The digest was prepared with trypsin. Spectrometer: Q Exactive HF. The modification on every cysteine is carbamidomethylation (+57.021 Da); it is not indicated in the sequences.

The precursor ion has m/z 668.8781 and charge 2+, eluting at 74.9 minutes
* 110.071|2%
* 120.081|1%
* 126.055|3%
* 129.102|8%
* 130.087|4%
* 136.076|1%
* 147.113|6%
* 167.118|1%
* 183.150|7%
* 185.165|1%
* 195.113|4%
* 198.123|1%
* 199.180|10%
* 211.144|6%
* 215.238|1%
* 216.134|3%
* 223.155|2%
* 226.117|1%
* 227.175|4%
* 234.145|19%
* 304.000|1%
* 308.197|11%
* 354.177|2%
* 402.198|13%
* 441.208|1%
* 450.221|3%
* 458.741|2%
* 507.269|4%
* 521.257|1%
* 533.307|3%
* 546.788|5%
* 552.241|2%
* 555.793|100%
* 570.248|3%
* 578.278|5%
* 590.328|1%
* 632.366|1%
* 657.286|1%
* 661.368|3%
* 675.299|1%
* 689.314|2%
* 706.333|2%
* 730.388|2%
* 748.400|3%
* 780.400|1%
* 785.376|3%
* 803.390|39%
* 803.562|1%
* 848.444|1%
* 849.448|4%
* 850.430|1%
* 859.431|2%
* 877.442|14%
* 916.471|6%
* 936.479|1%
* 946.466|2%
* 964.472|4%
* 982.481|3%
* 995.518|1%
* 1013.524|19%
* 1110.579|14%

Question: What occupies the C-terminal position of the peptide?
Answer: The residue is lysine (K).

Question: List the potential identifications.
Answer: LLPPLPQGASESK [near certain, 99%]

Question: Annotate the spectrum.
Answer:
m/z 129.102: y1-H2O+
m/z 130.087: y1-NH3+
m/z 147.113: y1+
m/z 167.118: int(PP-CO)
m/z 183.150: int(LP-CO)
m/z 195.113: int(PP)
m/z 198.123: int(PQ-CO)
m/z 199.180: a2+
m/z 211.144: int(LP)
m/z 216.134: y2-H2O+
m/z 226.117: int(PQ)
m/z 227.175: b2+
m/z 234.145: y2+
m/z 308.197: int(LPP)
m/z 354.177: int(PQGA)
m/z 402.198: y8++
m/z 441.208: int(PQGAS)
m/z 450.221: y4+
m/z 458.741: y9++
m/z 507.269: y10++
m/z 521.257: y5+
m/z 533.307: int(PPLPQ)
m/z 546.788: y11-H2O++
m/z 555.793: y11++
m/z 570.248: int(PQGASE)
m/z 578.278: y6+
m/z 590.328: int(PPLPQG)
m/z 689.314: y7-NH3+
m/z 706.333: y7+
m/z 785.376: y8-H2O+
m/z 803.390: y8+
m/z 916.471: y9+
m/z 995.518: y10-H2O+
m/z 1013.524: y10+
m/z 1110.579: y11+